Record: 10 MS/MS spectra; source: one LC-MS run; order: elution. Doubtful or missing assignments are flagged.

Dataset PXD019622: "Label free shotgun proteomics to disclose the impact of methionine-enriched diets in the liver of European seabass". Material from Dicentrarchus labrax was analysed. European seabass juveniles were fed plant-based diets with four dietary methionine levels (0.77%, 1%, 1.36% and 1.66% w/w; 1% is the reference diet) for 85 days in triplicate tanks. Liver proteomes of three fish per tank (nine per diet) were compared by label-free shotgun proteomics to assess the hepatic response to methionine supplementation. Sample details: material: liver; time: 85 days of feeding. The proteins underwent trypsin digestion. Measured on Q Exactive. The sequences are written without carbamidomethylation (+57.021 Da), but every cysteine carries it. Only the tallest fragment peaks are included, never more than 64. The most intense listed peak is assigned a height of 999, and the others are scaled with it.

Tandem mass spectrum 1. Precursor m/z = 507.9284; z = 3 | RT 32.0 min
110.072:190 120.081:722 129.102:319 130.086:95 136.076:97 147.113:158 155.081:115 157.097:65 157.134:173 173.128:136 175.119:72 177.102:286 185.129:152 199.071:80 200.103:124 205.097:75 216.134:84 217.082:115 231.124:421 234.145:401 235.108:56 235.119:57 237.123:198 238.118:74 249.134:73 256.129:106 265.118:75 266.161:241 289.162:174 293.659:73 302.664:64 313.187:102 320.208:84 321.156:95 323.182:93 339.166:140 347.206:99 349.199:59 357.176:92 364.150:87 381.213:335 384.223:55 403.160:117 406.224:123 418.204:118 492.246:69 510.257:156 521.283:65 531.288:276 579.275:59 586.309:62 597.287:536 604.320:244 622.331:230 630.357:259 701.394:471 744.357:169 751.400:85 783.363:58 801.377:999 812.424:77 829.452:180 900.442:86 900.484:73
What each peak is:
| m/z | ion |
|---|---|
| 110.072 | imm(H) |
| 120.081 | imm(F) |
| 129.102 | y1-H2O |
| 130.086 | y1-NH3 |
| 147.113 | y1 |
| 155.081 | internal PG |
| 157.097 | internal VG |
| 177.102 | internal GF-CO |
| 199.071 | internal SE-H2O |
| 205.097 | internal GF |
| 216.134 | y2-H2O |
| 217.082 | internal SE |
| 234.145 | y2 |
| 235.108 | internal FS |
| 235.119 | internal HP |
| 238.118 | internal PGT-H2O |
| 249.134 | b2-NH3 |
| 256.129 | internal PGT |
| 266.161 | b2 |
| 302.664 | b6-H2O^2+ |
| 357.176 | internal PGTT |
| 364.150 | internal FSE |
| 381.213 | y3 |
| 492.246 | y4-H2O |
| 510.257 | y4 |
| 521.283 | b5 |
| 579.275 | y5-H2O |
| 597.287 | y5 |
| 604.320 | b6-H2O |
| 622.331 | b6 |
| 744.357 | y6 |
| 783.363 | y7-H2O |
| 801.377 | y7 |
| 900.442 | y8 |
Matches:
1. KHPGTTVGFSEFSK | very strong
Error: +0.7 ppm; Bond coverage: 10 of 13; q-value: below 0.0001; Protein: High mobility group protein B2 (A0A8P4G850); Neutral mass: 1520.763 Da
Probable co-eluting peptide: IAQAVLENR, charge 2, m/z 507.29; its peaks: y1 175.119, b2 185.129, y2 289.162, b3 313.187, b4 384.223, y3 418.204, y4 531.288, y5 630.357, y6 701.394, y7 829.452, y8 900.484

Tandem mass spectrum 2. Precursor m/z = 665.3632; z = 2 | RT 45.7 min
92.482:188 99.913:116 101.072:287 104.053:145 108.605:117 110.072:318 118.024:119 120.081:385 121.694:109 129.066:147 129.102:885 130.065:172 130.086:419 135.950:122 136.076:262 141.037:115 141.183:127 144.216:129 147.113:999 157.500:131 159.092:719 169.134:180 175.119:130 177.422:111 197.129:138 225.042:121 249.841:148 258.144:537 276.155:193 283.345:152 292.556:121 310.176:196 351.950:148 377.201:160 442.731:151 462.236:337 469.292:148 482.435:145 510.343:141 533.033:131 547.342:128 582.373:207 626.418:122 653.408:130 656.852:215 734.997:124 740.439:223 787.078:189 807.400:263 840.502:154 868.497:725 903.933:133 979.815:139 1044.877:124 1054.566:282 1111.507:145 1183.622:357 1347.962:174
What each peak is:
| m/z | ion |
|---|---|
| 101.072 | imm(Q) |
| 129.102 | y1-H2O |
| 130.086 | y1-NH3 |
| 147.113 | y1 |
| 159.092 | imm(W) |
| 258.144 | y2-H2O |
| 276.155 | y2 |
| 462.236 | y3 |
| 469.292 | b4 |
| 582.373 | b5 |
| 653.408 | b6 |
| 656.852 | p-NH3^2+ |
| 740.439 | b7 |
| 840.502 | a8 |
| 868.497 | b8 |
| 1054.566 | b9 |
| 1183.622 | b10 |
Matches:
1. RVVNLASQWEK | strong
Error: -6.2 ppm; Bond coverage: 7 of 10; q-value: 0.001; Neutral mass: 1328.712 Da

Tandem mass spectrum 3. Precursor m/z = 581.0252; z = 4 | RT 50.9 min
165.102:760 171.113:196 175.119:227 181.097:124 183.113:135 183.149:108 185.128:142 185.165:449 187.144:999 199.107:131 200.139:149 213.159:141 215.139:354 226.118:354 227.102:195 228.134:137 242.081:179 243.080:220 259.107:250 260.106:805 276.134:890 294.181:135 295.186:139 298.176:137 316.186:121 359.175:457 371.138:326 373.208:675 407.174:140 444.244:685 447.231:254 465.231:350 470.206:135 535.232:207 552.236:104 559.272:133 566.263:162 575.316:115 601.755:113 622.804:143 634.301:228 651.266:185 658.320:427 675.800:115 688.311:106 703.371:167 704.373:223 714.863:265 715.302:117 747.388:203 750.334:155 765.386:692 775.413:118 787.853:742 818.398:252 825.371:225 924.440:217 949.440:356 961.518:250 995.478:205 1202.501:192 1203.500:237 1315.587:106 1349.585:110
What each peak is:
| m/z | ion |
|---|---|
| 259.107 | b2-NH3 |
| 276.134 | b2 |
| 359.175 | internal MQV |
| 373.208 | y3 |
| 407.174 | b3 |
| 444.244 | y4 |
| 535.232 | b4 |
| 559.272 | y5 |
| 634.301 | b5 |
| 651.266 | internal PQCGHA |
| 688.311 | y6 |
| 747.388 | b6 |
| 787.853 | y14^2+ |
| 825.371 | y7 |
| 924.440 | y8 |
| 949.440 | y17-NH3^2+ |
| 995.478 | y9 |
| 1349.585 | y12 |
Matches:
1. FQMQVLPQCGHAVHEDAPEK | very strong
Error: -0.5 ppm; Bond coverage: 13 of 19; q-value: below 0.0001; Protein: Protein phosphatase methylesterase 1 (ppme1, A0A8C4IGE2); Neutral mass: 2320.072 Da

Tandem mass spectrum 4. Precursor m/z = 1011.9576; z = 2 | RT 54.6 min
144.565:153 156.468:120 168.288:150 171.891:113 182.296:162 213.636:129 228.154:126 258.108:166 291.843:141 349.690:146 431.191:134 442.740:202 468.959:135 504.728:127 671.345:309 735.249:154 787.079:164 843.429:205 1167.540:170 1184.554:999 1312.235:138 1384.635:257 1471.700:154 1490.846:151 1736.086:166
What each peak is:
| m/z | ion |
|---|---|
| 671.345 | y6 |
| 843.429 | y8 |
| 1167.540 | y11-NH3 |
| 1184.554 | y11 |
| 1384.635 | y13 |
Matches:
1. AFQEYAEPEDATPSSPQR | weak
Neutral mass: 2021.901 Da

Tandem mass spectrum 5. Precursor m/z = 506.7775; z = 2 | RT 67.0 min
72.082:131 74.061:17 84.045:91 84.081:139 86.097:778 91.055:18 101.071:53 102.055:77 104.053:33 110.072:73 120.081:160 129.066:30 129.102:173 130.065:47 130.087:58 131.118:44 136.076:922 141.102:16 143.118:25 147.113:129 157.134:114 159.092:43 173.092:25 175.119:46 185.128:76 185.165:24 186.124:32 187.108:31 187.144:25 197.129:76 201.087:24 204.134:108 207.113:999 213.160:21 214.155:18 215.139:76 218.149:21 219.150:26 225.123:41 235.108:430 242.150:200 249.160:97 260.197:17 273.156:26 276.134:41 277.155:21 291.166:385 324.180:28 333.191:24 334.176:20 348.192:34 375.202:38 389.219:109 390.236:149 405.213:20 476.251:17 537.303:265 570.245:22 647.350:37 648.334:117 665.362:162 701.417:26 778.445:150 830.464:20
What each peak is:
| m/z | ion |
|---|---|
| 72.082 | imm(V) |
| 84.045 | imm(Q-NH3) |
| 84.081 | imm(K-NH3) |
| 86.097 | imm(L/I) |
| 101.071 | imm(Q) |
| 120.081 | imm(F) |
| 129.102 | y1-H2O |
| 130.087 | y1-NH3 |
| 136.076 | imm(Y) |
| 147.113 | y1 |
| 186.124 | y2-H2O |
| 187.108 | y2-NH3 |
| 204.134 | y2 |
| 207.113 | a2 |
| 214.155 | internal LQ-CO |
| 235.108 | b2 |
| 242.150 | internal LQ |
| 249.160 | internal YL-CO |
| 273.156 | y3-H2O |
| 276.134 | internal QF |
| 277.155 | internal YL |
| 291.166 | y3 |
| 324.180 | y6-H2O^2+ |
| 334.176 | internal FVS |
| 348.192 | b3 |
| 375.202 | internal QFV |
| 389.219 | internal LQF |
| 390.236 | y4 |
| 405.213 | internal YLQ |
| 476.251 | b4 |
| 537.303 | y5 |
| 647.350 | y6-H2O |
| 648.334 | y6-NH3 |
| 665.362 | y6 |
| 778.445 | y7 |
Matches:
1. AYLQFVSGK | very strong
Error: +1.5 ppm; Bond coverage: 7 of 8; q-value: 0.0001; Protein: Aldehyde dehydrogenase 16 family, member A1 (aldh16a1, A0A8C4HNL2); Neutral mass: 1011.540 Da

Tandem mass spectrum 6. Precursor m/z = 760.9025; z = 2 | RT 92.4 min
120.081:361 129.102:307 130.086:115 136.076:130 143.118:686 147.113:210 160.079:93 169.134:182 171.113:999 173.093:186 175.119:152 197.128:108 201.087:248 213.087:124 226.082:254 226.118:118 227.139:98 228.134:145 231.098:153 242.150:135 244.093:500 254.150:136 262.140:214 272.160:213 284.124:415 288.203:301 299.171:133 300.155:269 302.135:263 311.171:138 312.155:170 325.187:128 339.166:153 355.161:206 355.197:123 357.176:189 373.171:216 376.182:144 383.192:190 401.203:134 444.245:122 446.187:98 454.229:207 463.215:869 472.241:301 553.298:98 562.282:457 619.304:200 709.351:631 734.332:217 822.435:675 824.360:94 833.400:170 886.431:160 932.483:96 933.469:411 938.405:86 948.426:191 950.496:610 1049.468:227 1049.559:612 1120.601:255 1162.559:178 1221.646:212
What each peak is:
| m/z | ion |
|---|---|
| 120.081 | imm(F) |
| 129.102 | y1-H2O |
| 130.086 | y1-NH3 |
| 143.118 | a2 |
| 147.113 | y1 |
| 171.113 | b2 |
| 173.093 | internal TA |
| 201.087 | internal AE |
| 213.087 | internal ET-H2O |
| 228.134 | internal VQ |
| 231.098 | internal ET |
| 242.150 | internal QL |
| 262.140 | y2 |
| 272.160 | a3 |
| 284.124 | internal AET-H2O |
| 299.171 | internal AVQ |
| 300.155 | b3 |
| 302.135 | internal AET |
| 373.171 | internal AETA |
| 376.182 | y3 |
| 383.192 | b4-H2O |
| 401.203 | b4 |
| 444.245 | a5 |
| 446.187 | y4-NH3 |
| 454.229 | b5-H2O |
| 463.215 | y4 |
| 472.241 | b5 |
| 553.298 | b6-H2O |
| 562.282 | y5 |
| 709.351 | y6 |
| 822.435 | y7 |
| 932.483 | y8-H2O |
| 933.469 | y8-NH3 |
| 950.496 | y8 |
| 1049.559 | y9 |
| 1120.601 | y10 |
| 1221.646 | y11 |
Matches:
1. VAETAVQLFVSNDK | very strong
Error: +1.5 ppm; Bond coverage: 12 of 13; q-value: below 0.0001; Protein: Eukaryotic peptide chain release factor subunit 1 (A0A8C4DWB8); Neutral mass: 1519.790 Da

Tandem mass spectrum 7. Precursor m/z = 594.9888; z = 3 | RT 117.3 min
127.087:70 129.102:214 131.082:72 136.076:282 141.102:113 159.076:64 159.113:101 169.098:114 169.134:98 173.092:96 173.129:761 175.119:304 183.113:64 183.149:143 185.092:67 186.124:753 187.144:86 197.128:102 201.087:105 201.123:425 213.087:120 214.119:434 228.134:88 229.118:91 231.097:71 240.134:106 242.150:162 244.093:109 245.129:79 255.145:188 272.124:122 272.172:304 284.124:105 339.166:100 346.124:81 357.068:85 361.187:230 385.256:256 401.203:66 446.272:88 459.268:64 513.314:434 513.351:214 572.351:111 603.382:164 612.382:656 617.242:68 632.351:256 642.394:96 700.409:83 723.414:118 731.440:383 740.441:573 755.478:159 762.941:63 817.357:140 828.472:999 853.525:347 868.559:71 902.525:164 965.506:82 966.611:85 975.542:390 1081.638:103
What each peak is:
| m/z | ion |
|---|---|
| 173.129 | a2 |
| 175.119 | y1 |
| 183.113 | b2-H2O |
| 201.123 | b2 |
| 255.145 | y2-NH3 |
| 272.124 | internal AEA |
| 272.172 | y2 |
| 346.124 | internal TED |
| 385.256 | y3 |
| 401.203 | b4 |
| 513.314 | y4 |
| 612.382 | y5 |
| 723.414 | y6-NH3 |
| 740.441 | y6 |
| 817.357 | b8 |
| 853.525 | y7 |
| 966.611 | y8 |
| 1081.638 | y9 |
Matches:
1. TVAEATEDILQVQLPR | very strong
Error: -4.3 ppm; Bond coverage: 11 of 15; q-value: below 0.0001; Protein: Probable imidazolonepropionase (amdhd1, A0A8P4KDE5); Neutral mass: 1781.945 Da

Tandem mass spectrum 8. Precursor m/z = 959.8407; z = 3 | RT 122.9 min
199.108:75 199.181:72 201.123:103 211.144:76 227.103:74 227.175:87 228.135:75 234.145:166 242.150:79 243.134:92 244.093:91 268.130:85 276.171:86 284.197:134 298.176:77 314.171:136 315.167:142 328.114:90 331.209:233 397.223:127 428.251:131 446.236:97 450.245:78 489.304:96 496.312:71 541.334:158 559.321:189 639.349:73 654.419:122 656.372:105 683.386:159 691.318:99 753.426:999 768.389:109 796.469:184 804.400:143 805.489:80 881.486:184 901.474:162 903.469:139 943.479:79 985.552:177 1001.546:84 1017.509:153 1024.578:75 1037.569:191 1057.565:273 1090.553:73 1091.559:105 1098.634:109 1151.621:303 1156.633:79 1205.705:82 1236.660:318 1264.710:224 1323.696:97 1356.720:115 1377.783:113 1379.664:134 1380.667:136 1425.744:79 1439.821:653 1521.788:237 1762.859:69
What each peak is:
| m/z | ion |
|---|---|
| 201.123 | y4-NH3^2+ |
| 234.145 | y2 |
| 284.197 | internal ILG |
| 314.171 | b3 |
| 328.114 | internal PDD |
| 397.223 | internal PLW |
| 489.304 | y5 |
| 639.349 | internal PLWIE |
| 683.386 | y7 |
| 768.389 | internal PLWIEE |
| 796.469 | y8 |
| 985.552 | b8 |
| 1024.578 | y10 |
| 1098.634 | b9 |
| 1236.660 | y12 |
| 1323.696 | y13 |
| 1356.720 | b11 |
| 1521.788 | y15 |
| 1762.859 | y17-NH3 |
Matches:
1. LAEFKPLWIEEPTSPDDILGHAAISK | strong
Error: +1.5 ppm; Bond coverage: 11 of 25; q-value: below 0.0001; Neutral mass: 2876.500 Da

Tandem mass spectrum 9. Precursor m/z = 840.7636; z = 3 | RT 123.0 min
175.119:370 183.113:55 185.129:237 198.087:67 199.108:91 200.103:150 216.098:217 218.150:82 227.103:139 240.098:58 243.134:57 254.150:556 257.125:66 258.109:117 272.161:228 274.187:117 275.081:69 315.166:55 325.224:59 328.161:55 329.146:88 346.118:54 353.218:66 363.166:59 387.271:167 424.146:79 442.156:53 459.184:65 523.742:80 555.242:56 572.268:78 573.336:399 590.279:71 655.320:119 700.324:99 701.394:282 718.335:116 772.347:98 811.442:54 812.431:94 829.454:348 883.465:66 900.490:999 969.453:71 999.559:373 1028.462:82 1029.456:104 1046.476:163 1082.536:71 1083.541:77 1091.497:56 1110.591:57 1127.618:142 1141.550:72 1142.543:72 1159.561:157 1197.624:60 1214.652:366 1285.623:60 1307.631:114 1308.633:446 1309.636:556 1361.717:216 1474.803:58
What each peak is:
| m/z | ion |
|---|---|
| 175.119 | y1 |
| 198.087 | b2-H2O |
| 200.103 | internal QA |
| 216.098 | b2 |
| 240.098 | internal QE-H2O |
| 243.134 | internal EL |
| 257.125 | internal QQ |
| 258.109 | internal QE |
| 274.187 | y2 |
| 315.166 | internal SQV |
| 328.161 | internal QAQ |
| 329.146 | internal AQE |
| 363.166 | internal FSQ |
| 387.271 | y3 |
| 459.184 | b5-H2O |
| 572.268 | b6-H2O |
| 573.336 | y5 |
| 590.279 | b6 |
| 700.324 | b7-H2O |
| 701.394 | y6 |
| 718.335 | b7 |
| 772.347 | b8-NH3 |
| 811.442 | y7-H2O |
| 812.431 | y7-NH3 |
| 829.454 | y7 |
| 883.465 | y8-NH3 |
| 900.490 | y8 |
| 999.559 | y9 |
| 1028.462 | b10-H2O |
| 1029.456 | b10-NH3 |
| 1046.476 | b10 |
| 1110.591 | y10-NH3 |
| 1127.618 | y10 |
| 1141.550 | b11-H2O |
| 1142.543 | b11-NH3 |
| 1159.561 | b11 |
| 1197.624 | y11-NH3 |
| 1214.652 | y11 |
| 1361.717 | y12 |
| 1474.803 | y13 |
Matches:
1. QSSSSLQAQELFSQVAQQGELVR | very strong
Error: +2.9 ppm; Bond coverage: 15 of 22; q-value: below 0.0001; Protein: Bifunctional glutamate/proline--tRNA ligase (eprs1, A0A8C4NRT5); Neutral mass: 2519.269 Da

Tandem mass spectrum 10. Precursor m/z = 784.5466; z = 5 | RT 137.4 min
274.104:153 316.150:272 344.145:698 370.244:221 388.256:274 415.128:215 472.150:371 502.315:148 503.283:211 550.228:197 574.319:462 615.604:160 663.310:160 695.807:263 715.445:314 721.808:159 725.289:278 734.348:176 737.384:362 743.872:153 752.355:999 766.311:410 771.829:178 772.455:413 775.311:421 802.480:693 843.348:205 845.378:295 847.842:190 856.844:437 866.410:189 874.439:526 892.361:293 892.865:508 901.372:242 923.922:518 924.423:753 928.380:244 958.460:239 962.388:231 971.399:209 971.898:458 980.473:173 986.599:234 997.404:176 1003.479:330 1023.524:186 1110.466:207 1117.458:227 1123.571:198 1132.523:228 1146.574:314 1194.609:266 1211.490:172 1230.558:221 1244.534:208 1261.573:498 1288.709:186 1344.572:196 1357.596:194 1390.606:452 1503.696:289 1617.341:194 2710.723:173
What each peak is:
| m/z | ion |
|---|---|
| 316.150 | internal SID |
| 344.145 | internal IDD |
| 370.244 | y3-H2O |
| 388.256 | y3 |
| 415.128 | b4-H2O |
| 472.150 | b5-H2O |
| 503.283 | y4 |
| 574.319 | y5 |
| 695.807 | y11^2+ |
| 725.289 | b14-NH3^2+ |
| 737.384 | y6 |
| 752.355 | y12^2+ |
| 775.311 | b15-H2O^2+ |
| 856.844 | b16-H2O^2+ |
| 866.410 | y14^2+ |
| 874.439 | y7 |
| 892.361 | b17-H2O^2+ |
| 892.865 | b17-NH3^2+ |
| 901.372 | b17^2+ |
| 923.922 | y15^2+ |
| 924.423 | y15^2+ isotope |
| 928.380 | b10-H2O |
| 971.399 | b19-H2O^2+ |
| 971.898 | b19-NH3^2+ |
| 980.473 | y16^2+ |
| 1003.479 | y8 |
| 1132.523 | y9 |
| 1244.534 | y10-NH3 |
| 1261.573 | y10 |
| 1390.606 | y11 |
| 1503.696 | y12 |
Matches:
1. EMGDGLQSAGHHMDTYAASIDDILEEEEHYADQLK | strong
Error: -0.8 ppm; Bond coverage: 14 of 34; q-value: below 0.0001; Protein: PX domain-containing protein (snx4, A0A8C4EZA6); Neutral mass: 3917.697 Da